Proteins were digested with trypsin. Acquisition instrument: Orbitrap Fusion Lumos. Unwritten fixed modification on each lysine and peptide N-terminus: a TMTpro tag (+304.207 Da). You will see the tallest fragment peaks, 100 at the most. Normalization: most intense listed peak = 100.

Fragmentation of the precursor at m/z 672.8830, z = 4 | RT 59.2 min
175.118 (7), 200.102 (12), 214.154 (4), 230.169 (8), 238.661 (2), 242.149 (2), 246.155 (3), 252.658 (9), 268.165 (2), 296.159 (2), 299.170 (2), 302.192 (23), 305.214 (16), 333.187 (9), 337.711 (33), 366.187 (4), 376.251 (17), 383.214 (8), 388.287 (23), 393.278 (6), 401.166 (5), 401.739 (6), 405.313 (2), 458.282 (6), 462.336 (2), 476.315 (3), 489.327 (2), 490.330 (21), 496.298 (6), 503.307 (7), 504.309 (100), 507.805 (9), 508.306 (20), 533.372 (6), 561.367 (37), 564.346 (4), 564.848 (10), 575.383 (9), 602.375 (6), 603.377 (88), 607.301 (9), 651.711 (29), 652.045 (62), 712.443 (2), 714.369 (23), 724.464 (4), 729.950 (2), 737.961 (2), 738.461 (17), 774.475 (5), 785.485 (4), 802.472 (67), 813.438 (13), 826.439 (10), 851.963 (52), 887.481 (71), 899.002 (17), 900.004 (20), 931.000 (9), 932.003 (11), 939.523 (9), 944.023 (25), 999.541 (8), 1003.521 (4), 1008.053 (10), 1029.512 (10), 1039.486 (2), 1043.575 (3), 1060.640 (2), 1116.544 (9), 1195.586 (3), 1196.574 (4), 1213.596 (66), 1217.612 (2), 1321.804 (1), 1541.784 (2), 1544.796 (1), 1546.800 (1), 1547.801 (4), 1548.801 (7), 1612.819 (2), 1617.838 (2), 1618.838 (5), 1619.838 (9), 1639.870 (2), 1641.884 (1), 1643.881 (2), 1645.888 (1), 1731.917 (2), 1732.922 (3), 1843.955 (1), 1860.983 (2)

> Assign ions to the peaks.
175.118 → y1
200.102 → internal-AQ
214.154 → internal-QI-CO
242.149 → internal-QI
246.155 → y2
299.170 → internal-QVA
305.214 → tag ion
366.187 → y3-NH3
376.251 → b1
383.214 → y3
401.166 → internal-PSSE
462.336 → internal-GK-CO
476.315 → a2
490.330 → internal-GK
496.298 → y4
504.309 → b2
561.367 → internal-AGK
575.383 → a3
603.377 → b3
607.301 → y11^2
714.369 → y6
729.950 → b9-NH3^2
738.461 → b9^2
774.475 → a5
802.472 → b5
813.438 → y7
851.963 → y13^2
887.481 → y14^2
944.023 → y15^2
999.541 → y16-NH3^2
1008.053 → y16^2
1029.512 → y9
1043.575 → y17^2
1116.544 → y10
1195.586 → y11-H2O
1196.574 → y11-NH3
1213.596 → y11
1645.888 → y12

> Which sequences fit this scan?
1) AQVAQIAGKPSSEVSMIHAR, 99%

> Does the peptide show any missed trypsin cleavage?
No.

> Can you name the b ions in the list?
b1, b2, b3, b5 and b9.

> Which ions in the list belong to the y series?
y1, y2, y3, y4, y6, y7, y9, y10, y11, y12, y13, y14, y15, y16 and y17.

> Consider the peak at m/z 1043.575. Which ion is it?
The peak at m/z 1043.575 is assigned to y17^2, which represents the last 17 residues (AQIAGKPSSEVSMIHAR), charge 2+.